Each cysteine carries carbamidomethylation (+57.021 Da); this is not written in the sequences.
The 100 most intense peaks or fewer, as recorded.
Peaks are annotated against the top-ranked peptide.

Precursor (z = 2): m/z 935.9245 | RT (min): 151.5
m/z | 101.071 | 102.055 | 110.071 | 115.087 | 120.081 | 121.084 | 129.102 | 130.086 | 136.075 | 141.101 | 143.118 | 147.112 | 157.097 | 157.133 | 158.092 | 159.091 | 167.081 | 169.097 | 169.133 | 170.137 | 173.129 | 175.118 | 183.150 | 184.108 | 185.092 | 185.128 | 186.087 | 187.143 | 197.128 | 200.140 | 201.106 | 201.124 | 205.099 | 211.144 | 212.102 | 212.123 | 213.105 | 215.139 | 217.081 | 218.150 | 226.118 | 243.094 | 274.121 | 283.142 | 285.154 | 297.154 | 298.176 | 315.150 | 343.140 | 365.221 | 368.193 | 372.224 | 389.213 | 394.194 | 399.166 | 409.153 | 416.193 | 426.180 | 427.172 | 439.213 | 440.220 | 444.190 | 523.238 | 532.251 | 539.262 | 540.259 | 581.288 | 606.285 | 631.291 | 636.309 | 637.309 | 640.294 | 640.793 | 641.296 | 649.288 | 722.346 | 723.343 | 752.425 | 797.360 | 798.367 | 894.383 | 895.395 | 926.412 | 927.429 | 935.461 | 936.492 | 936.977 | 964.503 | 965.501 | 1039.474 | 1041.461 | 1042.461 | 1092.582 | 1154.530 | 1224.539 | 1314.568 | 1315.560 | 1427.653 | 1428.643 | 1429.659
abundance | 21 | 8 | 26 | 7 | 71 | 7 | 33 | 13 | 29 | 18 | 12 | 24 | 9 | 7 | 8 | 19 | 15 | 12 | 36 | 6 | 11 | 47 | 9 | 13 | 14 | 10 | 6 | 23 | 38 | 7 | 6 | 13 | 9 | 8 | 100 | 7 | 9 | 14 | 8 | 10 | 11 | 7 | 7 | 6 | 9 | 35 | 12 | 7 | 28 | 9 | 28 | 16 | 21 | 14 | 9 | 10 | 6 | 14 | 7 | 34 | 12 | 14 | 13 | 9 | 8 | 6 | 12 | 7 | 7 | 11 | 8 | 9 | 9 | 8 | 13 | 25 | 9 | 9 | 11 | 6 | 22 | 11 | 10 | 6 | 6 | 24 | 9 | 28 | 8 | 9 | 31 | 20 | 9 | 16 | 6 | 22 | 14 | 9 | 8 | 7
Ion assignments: 120.081 = F immonium, 121.084 = F immonium isotope, 158.092 = y1-NH3+, 175.118 = y1+, 184.108 = a2+, 212.102 = b2+, 213.105 = b2+ isotope, 315.150 = a3+, 343.140 = b3+, 389.213 = y3+, 416.193 = a4+, 426.180 = b4-H2O+, 444.190 = b4+, 539.262 = b5-H2O+, 649.288 = y11-NH3++, 722.346 = y6+, 723.343 = y6+ isotope, 894.383 = y8+, 1041.461 = y9+, 1042.461 = y9+ isotope, 1154.530 = y10+, 1314.568 = y11+, 1315.560 = y11+ isotope, 1427.653 = y12+
Call: PNMTICIFGDAFDVDR - 0.99
Modified residues: only the fixed ones | Precursor mass error: -2.4 ppm | Matched intensity: 35% | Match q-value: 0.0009 | Protein: Ribosomal protein (DASC09_042810, A0AAV5QQF4) | Order not fixed by the main ion series: P1-N2, G9-D10, A11-D13, V14-D15

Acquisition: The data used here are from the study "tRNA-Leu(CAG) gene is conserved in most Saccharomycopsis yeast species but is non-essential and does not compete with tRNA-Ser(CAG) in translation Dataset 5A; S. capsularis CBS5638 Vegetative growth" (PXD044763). Sample species: Saccharomycopsis capsularis. Experimental condition: strain: CBS5638; material: cells; time: 3 days (vegetative growth); medium: YPD agar. Proteins were proteolysed with trypsin. Fragmentation: HCD; instrument: Q Exactive.